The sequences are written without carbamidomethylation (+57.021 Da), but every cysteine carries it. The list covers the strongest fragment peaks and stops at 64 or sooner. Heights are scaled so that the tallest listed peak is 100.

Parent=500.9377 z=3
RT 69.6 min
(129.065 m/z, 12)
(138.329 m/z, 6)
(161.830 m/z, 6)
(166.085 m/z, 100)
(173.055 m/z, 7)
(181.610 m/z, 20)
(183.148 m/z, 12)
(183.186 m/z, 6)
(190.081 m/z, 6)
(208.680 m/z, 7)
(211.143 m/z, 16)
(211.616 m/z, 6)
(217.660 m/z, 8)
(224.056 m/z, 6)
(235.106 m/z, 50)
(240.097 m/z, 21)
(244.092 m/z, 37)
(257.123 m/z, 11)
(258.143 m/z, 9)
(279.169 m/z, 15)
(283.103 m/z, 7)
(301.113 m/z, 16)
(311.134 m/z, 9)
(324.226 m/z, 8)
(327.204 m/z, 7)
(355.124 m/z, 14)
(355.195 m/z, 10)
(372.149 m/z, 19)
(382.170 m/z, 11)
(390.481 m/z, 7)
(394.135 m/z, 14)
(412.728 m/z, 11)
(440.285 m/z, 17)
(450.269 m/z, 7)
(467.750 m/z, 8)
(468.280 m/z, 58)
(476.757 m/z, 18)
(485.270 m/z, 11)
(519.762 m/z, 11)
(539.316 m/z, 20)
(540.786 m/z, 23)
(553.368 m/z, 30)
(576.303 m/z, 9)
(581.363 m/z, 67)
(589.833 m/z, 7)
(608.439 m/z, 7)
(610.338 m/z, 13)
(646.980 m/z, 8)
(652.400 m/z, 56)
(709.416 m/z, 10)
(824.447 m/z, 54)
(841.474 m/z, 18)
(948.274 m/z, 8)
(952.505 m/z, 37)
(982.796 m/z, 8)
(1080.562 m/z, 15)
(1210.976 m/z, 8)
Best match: IPISGIAGDQQAALF (95%)
PTMs: none
Precursor mass error: -4.7 ppm
Share of listed intensity explained: 63%
Bonds covered: 11 of 14
Specificity: one end was not made by the enzyme
Assigned peaks: {"129.065": "internal-AG", "166.085": "y(1)", "173.055": "internal-GD", "183.148": "a(2)", "211.143": "b(2)", "244.092": "internal-DQ", "257.123": "internal-QQ", "258.143": "internal-ISG", "279.169": "y(2)", "301.113": "internal-GDQ", "324.226": "b(3)", "355.195": "internal-PISG", "372.149": "internal-DQQ", "440.285": "a(5)", "450.269": "b(5)-H2O", "468.280": "b(5)", "539.316": "internal-PISGIA", "553.368": "a(6)", "581.363": "b(6)", "652.400": "b(7)", "709.416": "b(8)", "824.447": "b(9)", "952.505": "b(10)", "1080.562": "b(11)"}

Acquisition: The proteins had been digested by trypsin. The instrument was Orbitrap Fusion Lumos, and the fragmentation method was HCD.